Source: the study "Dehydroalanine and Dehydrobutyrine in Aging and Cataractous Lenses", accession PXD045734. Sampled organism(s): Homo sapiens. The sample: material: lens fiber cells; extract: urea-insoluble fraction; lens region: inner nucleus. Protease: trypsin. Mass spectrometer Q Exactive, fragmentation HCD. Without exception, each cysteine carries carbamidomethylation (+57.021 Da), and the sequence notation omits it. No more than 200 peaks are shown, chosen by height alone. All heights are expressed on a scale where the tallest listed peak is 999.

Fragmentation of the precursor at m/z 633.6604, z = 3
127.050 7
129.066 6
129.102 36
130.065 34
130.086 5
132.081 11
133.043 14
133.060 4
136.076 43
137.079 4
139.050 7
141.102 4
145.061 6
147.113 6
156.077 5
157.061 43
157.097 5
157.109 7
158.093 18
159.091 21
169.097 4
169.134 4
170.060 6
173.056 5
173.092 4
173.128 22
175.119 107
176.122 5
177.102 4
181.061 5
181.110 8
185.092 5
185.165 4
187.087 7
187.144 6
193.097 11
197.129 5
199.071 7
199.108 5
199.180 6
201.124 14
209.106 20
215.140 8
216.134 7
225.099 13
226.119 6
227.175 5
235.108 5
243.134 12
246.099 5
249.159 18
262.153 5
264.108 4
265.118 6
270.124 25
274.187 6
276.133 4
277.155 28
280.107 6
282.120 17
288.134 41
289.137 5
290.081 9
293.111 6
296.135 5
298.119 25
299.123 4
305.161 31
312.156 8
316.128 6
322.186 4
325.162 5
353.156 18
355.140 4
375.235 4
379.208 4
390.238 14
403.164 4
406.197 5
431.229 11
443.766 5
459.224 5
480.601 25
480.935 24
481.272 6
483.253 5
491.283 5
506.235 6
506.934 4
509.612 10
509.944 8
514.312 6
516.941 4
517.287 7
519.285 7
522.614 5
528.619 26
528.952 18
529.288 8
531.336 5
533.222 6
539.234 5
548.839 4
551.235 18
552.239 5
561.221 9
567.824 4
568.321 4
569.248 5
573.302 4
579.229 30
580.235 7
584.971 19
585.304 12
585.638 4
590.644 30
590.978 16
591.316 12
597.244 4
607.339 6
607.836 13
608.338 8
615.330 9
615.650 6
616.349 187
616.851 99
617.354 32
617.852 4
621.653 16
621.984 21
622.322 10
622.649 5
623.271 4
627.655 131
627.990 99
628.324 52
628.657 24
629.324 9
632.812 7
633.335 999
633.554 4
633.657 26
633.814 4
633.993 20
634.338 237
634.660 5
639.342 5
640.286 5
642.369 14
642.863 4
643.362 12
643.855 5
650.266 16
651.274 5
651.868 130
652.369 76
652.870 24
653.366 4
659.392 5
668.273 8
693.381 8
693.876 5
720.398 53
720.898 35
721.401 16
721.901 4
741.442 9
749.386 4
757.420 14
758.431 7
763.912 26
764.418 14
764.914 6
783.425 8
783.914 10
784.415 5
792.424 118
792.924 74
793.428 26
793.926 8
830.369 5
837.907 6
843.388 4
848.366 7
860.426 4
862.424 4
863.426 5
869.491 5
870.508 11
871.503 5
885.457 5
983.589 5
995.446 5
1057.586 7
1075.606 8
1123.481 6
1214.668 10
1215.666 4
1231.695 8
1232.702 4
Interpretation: EWGSHAPTFQVQSIRR 0.99
PTMs: none; Molecular formula: C84H127N27O24; Monoisotopic mass: 1897.9547 Da; Mass error: +2.4 ppm; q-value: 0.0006; Observed mass: 1897.959 Da
Peaks accounted for: 127.050 [internal GS-H2O] | 141.102 [internal AP-CO] | 145.061 [internal GS] | 157.109 [y1-H2O] | 158.093 [y1-NH3] | 159.091 [imm. W] | 169.097 [internal AP] | 173.128 [internal SI-CO] | 175.119 [y1] | 176.122 [y1 iso1] | 199.108 [internal PT] | 201.124 [internal SI] | 225.099 [internal SH] | 264.108 [internal GSH-H2O] | 276.133 [internal FQ] | 282.120 [internal GSH] | 288.134 [a2] | 289.137 [a2 iso1] | 296.135 [internal SHA] | 298.119 [b2-H2O] | 299.123 [b2-H2O iso1] | 316.128 [b2] | 353.156 [internal GSHA] | 355.140 [b3-H2O] | 443.766 [y7^2] | 509.612 [y13^3] | 509.944 [y13^3 iso1] | 514.312 [y4-NH3] | 528.619 [y14^3] | 528.952 [y14^3 iso1] | 529.288 [y14^3 iso2] | 531.336 [y4] | 567.824 [y9^2] | 568.321 [y9^2 iso1] | 569.248 [a5] | 573.302 [internal PTFQV] | 579.229 [b5-H2O] | 580.235 [b5-H2O iso1] | 590.644 [y15^3] | 590.978 [y15^3 iso1] | 591.316 [y15^3 iso2] | 597.244 [b5] | 607.339 [y10-H2O^2] | 607.836 [y10-NH3^2] | 608.338 [y10-NH3^2 iso1] | 616.349 [y10^2] | 616.851 [y10^2 iso1] | 617.354 [y10^2 iso2] | 617.852 [y10^2 iso3] | 627.655 [prec-H2O^3] | 627.990 [prec-H2O^3 iso1] | 628.324 [prec-H2O^3 iso2] | 628.657 [prec-H2O^3 iso3] | 633.657 [prec^3] | 633.993 [prec^3 iso1] | 640.286 [a6] | 642.369 [y5-NH3] | 650.266 [b6-H2O] | 651.274 [b6-H2O iso1] | 651.868 [y11^2] | 652.369 [y11^2 iso1] | 652.870 [y11^2 iso2] | 653.366 [y11^2 iso3] | 659.392 [y5] | 668.273 [b6] | 720.398 [y12^2] | 720.898 [y12^2 iso1] | 721.401 [y12^2 iso2] | 721.901 [y12^2 iso3] | 741.442 [y6-NH3] | 763.912 [y13^2] | 764.418 [y13^2 iso1] | 764.914 [y13^2 iso2] | 783.425 [y14-H2O^2] | 783.914 [y14-NH3^2] | 784.415 [y14-NH3^2 iso1] | 792.424 [y14^2] | 792.924 [y14^2 iso1] | 793.428 [y14^2 iso2] | 793.926 [y14^2 iso3] | 848.366 [b8-H2O] | 869.491 [y7-NH3] | 885.457 [y15^2] | 995.446 [b9-H2O] | 1214.668 [y10-NH3] | 1215.666 [y10-NH3 iso1] | 1231.695 [y10] | 1232.702 [y10 iso1]